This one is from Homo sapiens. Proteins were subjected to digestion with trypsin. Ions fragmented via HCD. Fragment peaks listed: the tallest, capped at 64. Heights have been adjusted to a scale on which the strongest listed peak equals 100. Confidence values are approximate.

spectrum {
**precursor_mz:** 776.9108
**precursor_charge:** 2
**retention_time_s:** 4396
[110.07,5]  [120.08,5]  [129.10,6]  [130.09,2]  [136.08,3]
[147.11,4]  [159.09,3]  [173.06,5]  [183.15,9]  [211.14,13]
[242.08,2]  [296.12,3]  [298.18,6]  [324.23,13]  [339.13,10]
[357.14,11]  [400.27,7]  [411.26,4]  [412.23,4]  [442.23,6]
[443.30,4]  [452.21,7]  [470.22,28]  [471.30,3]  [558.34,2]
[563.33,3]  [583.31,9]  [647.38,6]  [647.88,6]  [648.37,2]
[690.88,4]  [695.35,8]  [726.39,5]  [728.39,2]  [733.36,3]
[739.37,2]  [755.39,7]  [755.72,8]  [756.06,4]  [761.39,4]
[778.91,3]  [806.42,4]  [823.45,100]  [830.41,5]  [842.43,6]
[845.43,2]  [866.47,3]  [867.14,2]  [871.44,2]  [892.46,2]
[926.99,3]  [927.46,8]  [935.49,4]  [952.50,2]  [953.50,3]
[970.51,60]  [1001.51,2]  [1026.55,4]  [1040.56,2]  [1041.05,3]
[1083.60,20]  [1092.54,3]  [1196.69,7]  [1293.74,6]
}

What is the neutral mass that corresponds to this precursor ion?
M = (m/z − 1.00728) × 2 = 1551.807 Da.

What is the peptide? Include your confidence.
(carb)-ESPLLFPYYPRK 99%

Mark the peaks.
immonium F 120.08, y(1)-H2O 129.10, y(1)-NH3 130.09, immonium Y 136.08, y(1) 147.11, b(1) 173.06, internal PL-CO 183.15, internal PL 211.14, b(2)-H2O 242.08, internal SPL 298.18, internal PLL 324.23, b(3)-H2O 339.13, b(3) 357.14, y(3) 400.27, internal SPLL 411.26, y(6) 2+ 412.23, a(4) 442.23, b(4)-H2O 452.21, b(4) 470.22, internal PLLF 471.30, y(4) 563.33, b(5) 583.31, y(10) 2+ 647.38, y(10) 2+ isotope 647.88, y(11) 2+ 690.88, y(5) 726.39, y(6)-NH3 806.42, y(6) 823.45, y(7)-NH3 953.50, y(7) 970.51, y(8) 1083.60, y(9) 1196.69, y(10) 1293.74

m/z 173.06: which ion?
Peak m/z 173.06 -> b(1): the first residue (E), charge 1+.

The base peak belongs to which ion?
The annotation at m/z 823.45 is y(6), which stands for the last 6 residues (PYYPRK), charge 1+.

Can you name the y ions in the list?
y1, y3, y4, y5, y6, y7, y8, y9, y10 and y11.

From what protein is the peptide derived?
Anaphase-promoting complex subunit 4 (ANAPC4, Q9UJX5), residues 509 to 520.